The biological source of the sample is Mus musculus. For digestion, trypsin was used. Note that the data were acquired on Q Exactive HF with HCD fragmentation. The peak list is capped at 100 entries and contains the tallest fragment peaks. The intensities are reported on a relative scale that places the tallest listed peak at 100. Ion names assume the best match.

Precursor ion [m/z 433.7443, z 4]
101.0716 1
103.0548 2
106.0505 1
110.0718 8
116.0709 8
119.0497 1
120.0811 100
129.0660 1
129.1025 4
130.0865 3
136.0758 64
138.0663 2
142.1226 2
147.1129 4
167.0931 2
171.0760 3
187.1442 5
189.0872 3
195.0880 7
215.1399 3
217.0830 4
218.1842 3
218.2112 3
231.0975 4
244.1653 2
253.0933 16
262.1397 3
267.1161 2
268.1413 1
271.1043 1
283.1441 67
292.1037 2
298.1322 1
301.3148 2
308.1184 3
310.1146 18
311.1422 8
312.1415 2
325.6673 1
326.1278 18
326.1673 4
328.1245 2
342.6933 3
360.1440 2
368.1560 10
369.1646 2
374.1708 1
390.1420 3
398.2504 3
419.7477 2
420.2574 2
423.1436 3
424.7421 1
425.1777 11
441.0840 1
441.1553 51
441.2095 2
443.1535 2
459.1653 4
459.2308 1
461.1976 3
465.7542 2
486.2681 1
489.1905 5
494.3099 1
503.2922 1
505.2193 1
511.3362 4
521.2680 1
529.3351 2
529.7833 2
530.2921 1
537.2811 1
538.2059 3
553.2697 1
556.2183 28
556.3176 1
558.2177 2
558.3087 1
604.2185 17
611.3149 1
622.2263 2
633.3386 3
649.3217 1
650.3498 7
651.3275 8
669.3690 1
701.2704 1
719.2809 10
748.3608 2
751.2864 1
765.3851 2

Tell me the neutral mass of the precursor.
In daltons, 1730.948, from (m/z − 1.00728) × 4.

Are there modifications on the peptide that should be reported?
Negative.

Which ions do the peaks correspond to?
ion	m/z
y1	147.1129
y2	262.1397
y3^2+	189.0872
y8^2+	465.7542
y9^2+	529.7833
y10^2+	611.3149
b3	398.2504
b4	511.3362
y1-H2O	129.1025
y1-NH3	130.0865
y3-NH3	360.1440
y9-NH3^2+	521.2680
b2-NH3	268.1413
b4-NH3	494.3099
a1	101.0716
imm(Y)	136.0758

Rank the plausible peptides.
QRLIYQGRVLQDDK
P(correct): 0.99
Could also be: none

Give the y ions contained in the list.
y1, y2, y3, y8, y9 and y10.

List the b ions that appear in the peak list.
b3 and b4.